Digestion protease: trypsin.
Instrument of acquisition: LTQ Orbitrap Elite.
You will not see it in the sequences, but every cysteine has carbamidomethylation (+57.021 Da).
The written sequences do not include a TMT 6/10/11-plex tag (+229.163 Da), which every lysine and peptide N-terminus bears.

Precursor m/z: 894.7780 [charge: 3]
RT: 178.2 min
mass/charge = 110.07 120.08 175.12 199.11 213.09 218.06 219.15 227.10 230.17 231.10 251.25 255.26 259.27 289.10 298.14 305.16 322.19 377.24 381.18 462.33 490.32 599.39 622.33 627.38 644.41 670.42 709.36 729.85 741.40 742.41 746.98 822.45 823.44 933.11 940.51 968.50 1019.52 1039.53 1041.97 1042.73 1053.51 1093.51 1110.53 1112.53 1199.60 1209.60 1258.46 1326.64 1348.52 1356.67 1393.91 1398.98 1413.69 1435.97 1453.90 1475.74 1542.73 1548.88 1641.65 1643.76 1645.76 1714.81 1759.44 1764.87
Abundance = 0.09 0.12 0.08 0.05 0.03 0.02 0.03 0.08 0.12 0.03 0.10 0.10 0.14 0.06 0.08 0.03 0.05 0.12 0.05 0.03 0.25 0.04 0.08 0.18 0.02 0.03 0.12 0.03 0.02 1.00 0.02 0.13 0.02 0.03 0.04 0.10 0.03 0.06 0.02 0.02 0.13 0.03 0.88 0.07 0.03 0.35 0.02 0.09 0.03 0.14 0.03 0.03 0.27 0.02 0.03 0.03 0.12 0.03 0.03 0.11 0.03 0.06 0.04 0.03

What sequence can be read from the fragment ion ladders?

Precursor neutral mass is 2681.312 Da (m/z 894.7780, charge state 3+).

The y-ion series, read from the C-terminus, with a start of 19.018 (water plus a proton):
y1 175.12: +156.10 = R
y2 322.19: +147.07 = F
y(n) 622.33: +300.14 = a gap consistent with H + Y, or N + W
y(n) 709.36: +87.03 = S
y(n) 822.45: +113.09 = L/I
y(n) 1053.51: +231.06 = a gap consistent with A + C(+57.02)
y(n) 1110.53: +57.02 = G
y(n) 1209.60: +99.07 = V
y(n) 1356.67: +147.07 = F
y(n) 1413.69: +57.02 = G
y(n) 1542.73: +129.04 = E
y(n) 1714.81: +172.08 = a gap consistent with A + T
From the end of the y ladder to the whole peptide (MH+): 967.51 = a gap that this step does not resolve

b ions, from the N-terminus, starting at a proton (1.007):
b1 377.24: +376.23 = F with the terminal +229.16
b2 490.32: +113.08 = L/I
b3 627.38: +137.06 = H
b4 742.41: +115.03 = D
b6 968.50: +226.09 = a gap consistent with E + P
b7 1039.53: +71.03 = A
b(n) 1326.64: +287.11 = a gap consistent with T + W

From b 1039.53, y 1542.73 and the neutral mass: 101.07 = T

These singly charged ions give only part of the sequence: FLHD[gap 226.09]ATEGFVG[gap 231.06]LS[gap 300.14]FR. L is written for L/I.

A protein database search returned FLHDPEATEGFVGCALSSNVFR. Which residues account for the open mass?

226.09 = PE (calculated 226.095)
231.06 = C[+57.0215]A (calculated 231.068)
300.14 = SNV (calculated 300.143)
Its calculated mass is 2681.311 Da, and the precursor gives 2681.312.

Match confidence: confident
Ions assigned: {"y_1": 175.12, "y_2": 322.19, "y_5": 622.33, "y_6": 709.36, "y_7": 822.45, "y_9": 1053.51, "y_10": 1110.53, "y_11": 1209.60, "y_12": 1356.67, "y_13": 1413.69, "y_14": 1542.73, "y_16": 1714.81, "b_1": 377.24, "b_2": 490.32, "b_3": 627.38, "b_4": 742.41, "b_6": 968.50, "b_7": 1039.53, "b_10": 1326.64, "y_2-NH3": 305.16, "y_10-NH3": 1093.51, "a_2": 462.33, "a_3": 599.39, "a_6": 940.51, "internal PE-CO": 199.11, "internal DP": 213.09, "internal GC": 218.06, "internal PE": 227.10, "internal TE": 231.10, "internal GCA": 289.10, "internal PEA": 298.14, "immonium H": 110.07, "immonium F": 120.08, "intact tag": 230.17}